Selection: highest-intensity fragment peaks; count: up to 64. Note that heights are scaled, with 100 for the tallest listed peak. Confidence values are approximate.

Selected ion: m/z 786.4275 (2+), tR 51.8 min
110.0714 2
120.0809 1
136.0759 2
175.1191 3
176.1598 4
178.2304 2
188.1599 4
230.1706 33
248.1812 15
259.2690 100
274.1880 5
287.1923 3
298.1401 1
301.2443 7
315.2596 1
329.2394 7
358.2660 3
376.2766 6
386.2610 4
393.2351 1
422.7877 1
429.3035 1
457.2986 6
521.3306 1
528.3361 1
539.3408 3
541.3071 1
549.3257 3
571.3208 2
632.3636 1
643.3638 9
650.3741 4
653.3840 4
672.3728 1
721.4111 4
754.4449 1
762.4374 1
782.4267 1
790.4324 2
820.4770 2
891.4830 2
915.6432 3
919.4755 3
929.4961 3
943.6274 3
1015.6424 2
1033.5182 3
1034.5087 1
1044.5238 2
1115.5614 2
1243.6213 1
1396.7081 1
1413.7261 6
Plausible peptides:
1. [TMT6plex]-VQADFENYK[TMT6plex]	0.99
Modifications: a TMT 6/10/11-plex tag on the N-terminus and a TMT 6/10/11-plex tag on K9 | Theoretical neutral mass: 1570.8397 Da | Share of listed intensity explained: 37% | Backbone bonds with an ion: 8 of 8 | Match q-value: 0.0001 | Protein's organism: Bacillus subtilis | Neutral mass: 1570.840 Da | Residues the ladder does not order: none
Fragment annotation: [(120.0809, "imm. F"), (136.0759, "imm. Y"), (230.1706, "cleaved tag"), (301.2443, "a1"), (329.2394, "b1"), (358.2660, "y1-H2O"), (376.2766, "y1"), (429.3035, "a2"), (457.2986, "b2"), (521.3306, "y2-H2O"), (528.3361, "b3"), (539.3408, "y2"), (643.3638, "b4"), (653.3840, "y3"), (762.4374, "a5"), (782.4267, "y4"), (790.4324, "b5"), (891.4830, "a6"), (919.4755, "b6"), (929.4961, "y5"), (1033.5182, "b7"), (1044.5238, "y6"), (1115.5614, "y7"), (1243.6213, "y8")]

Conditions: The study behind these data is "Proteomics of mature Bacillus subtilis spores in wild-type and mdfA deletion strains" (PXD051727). This sample is of Bacillus subtilis PY79 origin. Sample conditions: strain: PY79; material: mature spores; extract: high pH reversed-phase peptide fraction; fraction: 4. Protease for the digest: trypsin. Instrument | Orbitrap Fusion.